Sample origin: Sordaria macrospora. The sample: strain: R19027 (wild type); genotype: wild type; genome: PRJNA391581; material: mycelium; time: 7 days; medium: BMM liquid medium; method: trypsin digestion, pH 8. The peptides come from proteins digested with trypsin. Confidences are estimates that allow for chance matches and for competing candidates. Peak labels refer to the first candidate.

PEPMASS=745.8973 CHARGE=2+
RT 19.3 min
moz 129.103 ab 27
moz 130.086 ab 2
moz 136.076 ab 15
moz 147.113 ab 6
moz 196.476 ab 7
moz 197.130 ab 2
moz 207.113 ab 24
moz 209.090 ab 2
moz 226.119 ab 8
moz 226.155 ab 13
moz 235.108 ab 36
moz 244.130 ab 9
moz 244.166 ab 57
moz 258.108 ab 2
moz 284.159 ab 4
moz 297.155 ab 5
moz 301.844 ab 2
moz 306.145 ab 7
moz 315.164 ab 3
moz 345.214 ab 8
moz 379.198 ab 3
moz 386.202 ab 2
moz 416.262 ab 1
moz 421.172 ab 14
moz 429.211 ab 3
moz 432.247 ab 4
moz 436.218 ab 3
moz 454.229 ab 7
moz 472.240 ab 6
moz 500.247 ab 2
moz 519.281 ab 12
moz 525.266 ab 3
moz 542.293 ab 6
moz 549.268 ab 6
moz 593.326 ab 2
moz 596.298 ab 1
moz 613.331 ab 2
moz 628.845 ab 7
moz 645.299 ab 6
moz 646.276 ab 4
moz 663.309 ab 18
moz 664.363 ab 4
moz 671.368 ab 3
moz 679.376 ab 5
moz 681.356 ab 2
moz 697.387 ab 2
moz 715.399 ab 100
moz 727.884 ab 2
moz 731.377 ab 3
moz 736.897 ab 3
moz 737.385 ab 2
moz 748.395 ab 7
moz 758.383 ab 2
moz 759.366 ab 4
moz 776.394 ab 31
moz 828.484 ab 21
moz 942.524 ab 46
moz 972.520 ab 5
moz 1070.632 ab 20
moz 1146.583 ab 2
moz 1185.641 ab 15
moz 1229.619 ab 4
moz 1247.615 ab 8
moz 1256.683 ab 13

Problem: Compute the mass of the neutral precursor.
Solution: Evaluating 2 × (m/z − 1.00728) gives 1489.780 Da.

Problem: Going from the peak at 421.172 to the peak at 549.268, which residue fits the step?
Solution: The match is lysine (K): gap 128.096, residue mass 128.095.

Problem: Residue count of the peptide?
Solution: 14 residues in total.

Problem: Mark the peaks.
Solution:
y1: 147.113
y2: 244.166
y3: 345.214
y4: 432.247
y5: 519.281
y7: 715.399
y8: 828.484
y9: 942.524
y10: 1070.632
y11: 1185.641
y11++: 593.326
y12: 1256.683
y12++: 628.845
y13++: 664.363
b2: 235.108
b3: 306.145
b4: 421.172
b5: 549.268
b6: 663.309
b7: 776.394
b9: 972.520
b11: 1146.583
b12: 1247.615
y1-H2O: 129.103
y1-NH3: 130.086
y2-H2O: 226.155
y7-H2O: 697.387
b6-H2O: 645.299
b6-NH3: 646.276
b7-H2O: 758.383
b7-NH3: 759.366
b12-H2O: 1229.619
a2: 207.113
a7: 748.395
prec-H2O++: 736.897
prec-NH3++: 737.385
internal PV: 197.130
internal DK: 244.130
internal AAD: 258.108
internal PVS: 284.159
internal AADK: 386.202
internal ADKN: 429.211
internal PVSST: 472.240
immonium Y: 136.076

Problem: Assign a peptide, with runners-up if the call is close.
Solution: YAADKNIPVSSTPK
Probability: 99%

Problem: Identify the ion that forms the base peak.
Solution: It is y7 at m/z 715.399: the last 7 residues (PVSSTPK), charge 1+.

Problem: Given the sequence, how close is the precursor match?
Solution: The m/z should be 745.8961 in theory, so the error is +1.6 ppm.